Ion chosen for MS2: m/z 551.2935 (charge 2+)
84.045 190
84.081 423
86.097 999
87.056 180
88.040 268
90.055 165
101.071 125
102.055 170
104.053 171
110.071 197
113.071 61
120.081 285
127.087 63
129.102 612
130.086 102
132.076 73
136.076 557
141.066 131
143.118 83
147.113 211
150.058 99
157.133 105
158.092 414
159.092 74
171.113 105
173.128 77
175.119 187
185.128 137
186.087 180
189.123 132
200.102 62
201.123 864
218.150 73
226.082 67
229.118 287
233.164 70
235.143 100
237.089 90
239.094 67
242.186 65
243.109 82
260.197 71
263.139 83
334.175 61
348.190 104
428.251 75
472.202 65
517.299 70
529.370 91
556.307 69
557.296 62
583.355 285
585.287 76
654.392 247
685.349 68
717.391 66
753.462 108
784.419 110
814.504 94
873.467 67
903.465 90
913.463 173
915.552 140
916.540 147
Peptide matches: {"DLENLKAEVA": "80%"}
Precursor neutral mass: 1100.572 Da
Peak assignments:
84.045 190 E-H2O immonium
84.081 423 K-NH3 immonium
86.097 999 L/I immonium
87.056 180 N immonium
88.040 268 a_1+
90.055 165 y_1+
101.071 125 ?
102.055 170 E immonium
104.053 171 ?
110.071 197 ?
113.071 61 ?
120.081 285 ?
127.087 63 ?
129.102 612 ?
130.086 102 ?
132.076 73 ?
136.076 557 ?
141.066 131 ?
143.118 83 ?
147.113 211 ?
150.058 99 ?
157.133 105 ?
158.092 414 ?
159.092 74 ?
171.113 105 y_2-H2O+
173.128 77 ?
175.119 187 ?
185.128 137 ?
186.087 180 ?
189.123 132 y_2+
200.102 62 ?
201.123 864 a_2+
218.150 73 ?
226.082 67 ?
229.118 287 b_2+
233.164 70 ?
235.143 100 ?
237.089 90 ?
239.094 67 ?
242.186 65 ?
243.109 82 ?
260.197 71 ?
263.139 83 ?
334.175 61 ?
348.190 104 b_6-H2O++
428.251 75 internal-KAEV
472.202 65 b_4+
517.299 70 y_5+
529.370 91 ?
556.307 69 ?
557.296 62 a_5+
583.355 285 ?
585.287 76 b_5+
654.392 247 ?
685.349 68 ?
717.391 66 ?
753.462 108 ?
784.419 110 b_7+
814.504 94 ?
873.467 67 y_8+
903.465 90 ?
913.463 173 b_8+
915.552 140 ?
916.540 147 ?

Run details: Organisms in this study: Homo sapiens and Mus musculus. Protease used: trypsin. The measurements were made on Q Exactive.